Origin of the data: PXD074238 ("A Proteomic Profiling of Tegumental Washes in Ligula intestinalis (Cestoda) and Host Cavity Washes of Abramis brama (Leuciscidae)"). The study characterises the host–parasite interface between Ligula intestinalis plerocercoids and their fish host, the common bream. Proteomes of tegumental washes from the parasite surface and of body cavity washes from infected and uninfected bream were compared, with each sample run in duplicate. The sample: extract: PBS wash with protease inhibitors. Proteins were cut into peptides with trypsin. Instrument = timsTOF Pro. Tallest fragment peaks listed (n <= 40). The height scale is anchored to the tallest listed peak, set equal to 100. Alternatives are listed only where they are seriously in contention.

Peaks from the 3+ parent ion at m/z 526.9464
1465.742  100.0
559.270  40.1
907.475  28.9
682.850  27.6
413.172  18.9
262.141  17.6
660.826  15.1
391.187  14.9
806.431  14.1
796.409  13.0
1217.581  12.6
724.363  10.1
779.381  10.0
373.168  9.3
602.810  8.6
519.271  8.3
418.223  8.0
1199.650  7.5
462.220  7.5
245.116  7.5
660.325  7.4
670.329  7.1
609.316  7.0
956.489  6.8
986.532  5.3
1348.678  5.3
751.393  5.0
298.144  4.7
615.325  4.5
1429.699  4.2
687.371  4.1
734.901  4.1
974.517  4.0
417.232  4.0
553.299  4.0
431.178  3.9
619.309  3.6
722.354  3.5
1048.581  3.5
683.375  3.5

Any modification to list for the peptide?
No modifications to list.

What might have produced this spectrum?
ITFNRPYKPAEDK (99%)

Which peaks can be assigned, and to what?
245.116 y2-NH3+, 262.141 y2+, 373.168 y3-H2O+, 391.187 y3+, 462.220 y4+, 519.271 int. TFNR, 559.270 y5+, 609.316 y10++, 615.325 b5-NH3+, 670.329 y6-NH3+, 682.850 y11++, 687.371 y6+, 724.363 y12-H2O++, 1465.742 y12+

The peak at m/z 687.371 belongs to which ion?
You are looking at y6+ at m/z 687.371, which corresponds to the last 6 residues (KPAEDK), charge 1+.

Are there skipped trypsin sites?
None were missed.

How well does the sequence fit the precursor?
Taking 526.9473 as the calculated m/z, the error equals -1.8 ppm.